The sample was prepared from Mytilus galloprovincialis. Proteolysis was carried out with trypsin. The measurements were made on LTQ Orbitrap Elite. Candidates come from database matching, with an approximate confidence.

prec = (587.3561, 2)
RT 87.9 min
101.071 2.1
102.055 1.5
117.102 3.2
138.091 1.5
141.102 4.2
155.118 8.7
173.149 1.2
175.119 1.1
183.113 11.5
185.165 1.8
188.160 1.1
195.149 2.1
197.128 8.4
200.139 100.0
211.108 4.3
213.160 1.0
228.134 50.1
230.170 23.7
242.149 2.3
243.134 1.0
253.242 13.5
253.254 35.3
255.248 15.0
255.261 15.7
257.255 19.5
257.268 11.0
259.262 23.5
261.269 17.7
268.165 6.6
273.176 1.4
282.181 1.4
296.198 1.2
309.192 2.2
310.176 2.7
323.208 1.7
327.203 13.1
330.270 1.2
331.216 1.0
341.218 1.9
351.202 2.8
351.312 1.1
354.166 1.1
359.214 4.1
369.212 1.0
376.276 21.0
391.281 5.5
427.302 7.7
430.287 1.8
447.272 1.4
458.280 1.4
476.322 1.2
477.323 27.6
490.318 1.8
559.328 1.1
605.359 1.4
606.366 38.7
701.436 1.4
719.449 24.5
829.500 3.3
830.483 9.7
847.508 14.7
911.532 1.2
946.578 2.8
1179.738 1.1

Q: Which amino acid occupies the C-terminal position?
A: The residue is lysine (K).

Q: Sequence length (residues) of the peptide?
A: 8 residues long.

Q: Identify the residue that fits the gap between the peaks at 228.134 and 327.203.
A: The gap amounts to 99.069; the matching residue is valine (V) at residue mass 99.068.

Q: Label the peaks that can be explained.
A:
  101.071 Q immonium
  102.055 E immonium
  185.165 internal LV-CO
  200.139 a(2)
  211.108 b(2)-NH3
  213.160 internal LV
  228.134 b(2)
  230.170 cleaved tag
  242.149 internal QI
  243.134 internal IE
  309.192 b(3)-H2O
  310.176 b(3)-NH3
  327.203 b(3)
  341.218 internal LVQ
  376.276 y(1)
  477.323 y(2)
  606.366 y(3)
  701.436 y(4)-H2O
  719.449 y(4)
  829.500 y(5)-H2O
  830.483 y(5)-NH3
  847.508 y(5)
  946.578 y(6)

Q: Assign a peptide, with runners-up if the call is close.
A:
#1 NLVQIETK(+229.16) [very strong, 99%]

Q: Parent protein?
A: Nucleophosmin 1 (MGAL_10B087379, A0A8B6CK33), residues 63 to 70.

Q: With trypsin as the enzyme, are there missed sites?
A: No missed cleavages.

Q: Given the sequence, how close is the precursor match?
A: Error in ppm: +0.7 (calculated m/z 587.3557).